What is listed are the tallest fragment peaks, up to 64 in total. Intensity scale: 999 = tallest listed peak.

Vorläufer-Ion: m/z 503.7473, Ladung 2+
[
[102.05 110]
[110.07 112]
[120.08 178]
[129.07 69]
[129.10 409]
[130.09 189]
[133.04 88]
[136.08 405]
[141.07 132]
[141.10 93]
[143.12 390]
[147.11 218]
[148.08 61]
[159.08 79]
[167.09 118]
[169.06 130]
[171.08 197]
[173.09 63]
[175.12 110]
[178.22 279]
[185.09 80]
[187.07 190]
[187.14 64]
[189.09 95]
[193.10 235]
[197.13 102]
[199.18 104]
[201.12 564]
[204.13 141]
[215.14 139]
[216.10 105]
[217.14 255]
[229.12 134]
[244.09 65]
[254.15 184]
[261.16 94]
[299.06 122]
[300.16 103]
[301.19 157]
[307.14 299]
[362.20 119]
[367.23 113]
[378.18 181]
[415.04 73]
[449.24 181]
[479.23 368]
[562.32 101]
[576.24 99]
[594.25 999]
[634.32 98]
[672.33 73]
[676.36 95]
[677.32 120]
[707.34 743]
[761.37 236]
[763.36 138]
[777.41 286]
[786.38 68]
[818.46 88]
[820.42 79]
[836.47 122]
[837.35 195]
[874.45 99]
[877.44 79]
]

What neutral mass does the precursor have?
1005.480 Da [(m/z − 1.00728) × 2].

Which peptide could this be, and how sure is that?
EGIIDTAC(+57.02)K
How sure: 0.99
Also possible: none

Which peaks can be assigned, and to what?
594.25 → y5
707.34 → y6
129.10 → y1-H2O
479.23 → y4
307.14 → y2
147.11 → y1
187.07 → b2
130.09 → y1-NH3
378.18 → y3
169.06 → b2-H2O
102.05 → a1
300.16 → b3
576.24 → y5-H2O
133.04 → C(cam) immonium
159.08 → a2
877.44 → y8
820.42 → y7